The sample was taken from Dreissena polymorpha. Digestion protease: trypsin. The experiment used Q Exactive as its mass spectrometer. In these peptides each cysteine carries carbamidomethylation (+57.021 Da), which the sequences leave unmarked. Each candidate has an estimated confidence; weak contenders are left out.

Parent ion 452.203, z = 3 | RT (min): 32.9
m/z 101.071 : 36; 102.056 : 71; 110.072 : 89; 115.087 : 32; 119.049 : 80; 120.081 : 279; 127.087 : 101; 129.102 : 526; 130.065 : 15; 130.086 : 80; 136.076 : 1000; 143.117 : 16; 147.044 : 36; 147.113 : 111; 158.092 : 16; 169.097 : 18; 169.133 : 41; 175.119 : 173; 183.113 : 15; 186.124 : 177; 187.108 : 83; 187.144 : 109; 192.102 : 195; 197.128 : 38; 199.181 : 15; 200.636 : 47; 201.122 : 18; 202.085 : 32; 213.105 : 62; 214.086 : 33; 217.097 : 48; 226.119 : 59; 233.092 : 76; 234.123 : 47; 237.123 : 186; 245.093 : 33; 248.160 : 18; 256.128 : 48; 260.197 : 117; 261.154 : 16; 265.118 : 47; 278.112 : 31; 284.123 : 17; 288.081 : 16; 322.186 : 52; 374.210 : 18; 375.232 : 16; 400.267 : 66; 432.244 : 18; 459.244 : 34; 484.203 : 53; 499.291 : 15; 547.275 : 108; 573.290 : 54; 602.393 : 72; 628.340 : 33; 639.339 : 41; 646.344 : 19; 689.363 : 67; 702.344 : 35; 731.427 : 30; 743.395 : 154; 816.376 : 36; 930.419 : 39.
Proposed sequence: YNFNNENHFR
Probability correct: 0.99
Other candidates: -
Molecular formula: C60H79N19O18
Theoretical neutral mass: 1353.5850 Da
Share of listed intensity explained: 36%
Bonds covered: 8 of 9
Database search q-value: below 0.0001
Protein: WW domain-containing protein (DPMN_014316, A0A9D4N961)
Protein's organism: Dreissena polymorpha
Order taken from the database: Y1-N2
Fragment assignments: immonium E = 102.056; immonium H = 110.072; immonium F = 120.081; immonium Y = 136.076; y1-NH3 = 158.092; y1 = 175.119; b2 = 278.112; y2 = 322.186; y3 = 459.244; y4 = 573.290; y5 = 702.344; y6 = 816.376; y7 = 930.419